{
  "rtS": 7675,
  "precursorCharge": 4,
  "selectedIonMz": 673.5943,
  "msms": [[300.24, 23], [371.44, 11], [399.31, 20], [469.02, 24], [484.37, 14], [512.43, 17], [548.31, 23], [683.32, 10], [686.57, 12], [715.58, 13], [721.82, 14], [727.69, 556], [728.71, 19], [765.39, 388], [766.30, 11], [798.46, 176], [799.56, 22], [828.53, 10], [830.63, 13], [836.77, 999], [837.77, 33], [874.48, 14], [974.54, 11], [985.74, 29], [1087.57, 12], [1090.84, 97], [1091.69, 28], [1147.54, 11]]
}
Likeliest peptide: ALDVLPIMELTMHNLTTDGHVNEK - 90%
Modified residues: none | Chemical formula: C116H191N31O38S2 | Theoretical neutral mass: 2690.3408 Da | Mass error: +2.7 ppm | Backbone bonds with an ion: 6 of 23 | Source protein: Nicotinate-nucleotide adenylyltransferase (Bd2547, Q6MK64) | Protein positions: 281-304 | Precursor neutral mass: 2690.348 Da | Stretches of unproven order: A1-L2, P6-I7, M8-T17, D18-K24
Peak labels: 836.77: y22^3 | 727.69: y19^3 | 765.39: y20^3 | 798.46: y7 | 1090.84: y19^2 | 985.74: y17^2 | 300.24: b3 | 799.56: y7 13C | 399.31: b4

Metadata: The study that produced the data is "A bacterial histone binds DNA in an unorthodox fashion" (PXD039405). Experimental condition: organism: Bdellovibrio bacteriovorus; material: cells; extract: sucrose gradient top fraction (soluble cytosolic proteins); method: LTQ Orbitrap Velos, CID, 120 min stepped gradient. Enzymatic digestion was performed using trypsin. Fragmented by CID. Fragments were measured at unit resolution, so match them within 0.5 m/z.